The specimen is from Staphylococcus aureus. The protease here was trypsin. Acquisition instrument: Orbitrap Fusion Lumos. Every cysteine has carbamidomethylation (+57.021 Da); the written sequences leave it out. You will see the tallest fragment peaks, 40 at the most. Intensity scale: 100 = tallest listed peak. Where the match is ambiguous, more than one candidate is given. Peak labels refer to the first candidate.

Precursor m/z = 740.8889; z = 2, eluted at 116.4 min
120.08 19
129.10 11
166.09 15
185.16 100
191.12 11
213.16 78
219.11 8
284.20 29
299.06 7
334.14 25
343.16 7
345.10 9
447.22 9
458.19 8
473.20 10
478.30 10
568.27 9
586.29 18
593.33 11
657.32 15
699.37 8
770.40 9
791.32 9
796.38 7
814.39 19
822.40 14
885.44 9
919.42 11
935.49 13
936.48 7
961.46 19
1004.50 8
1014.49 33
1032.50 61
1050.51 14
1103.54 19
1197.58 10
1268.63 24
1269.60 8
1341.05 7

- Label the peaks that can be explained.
  y1 +F	166.09
y4 +KLA	478.30
y5 +D	593.33
y7 +ND	822.40
y8 +I	935.49
y9 +D	1050.51
y10 +F	1197.58
y11 +A	1268.63
b2 +IV	213.16
b3 +A	284.20
y2-H2O	219.11
y9-H2O	1032.50
a2	185.16
AFD internal	334.14
DIN internal	343.16
NDD internal	345.10
AFDI internal	447.22
DIND internal	458.19
NDDK internal	473.20
imm(F)	120.08

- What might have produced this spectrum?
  {"IVAFDINDDKLAF": "very strong"}

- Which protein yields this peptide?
  Alcohol dehydrogenase (adh, Q99W07), residues 189 to 201.

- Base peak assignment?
  m/z 185.16: a2, the first 2 residues (IV), charge 1+, minus CO.

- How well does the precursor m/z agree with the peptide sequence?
  The m/z calculates to 740.8877, so the error is +1.6 ppm.

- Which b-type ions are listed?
  b2 and b3.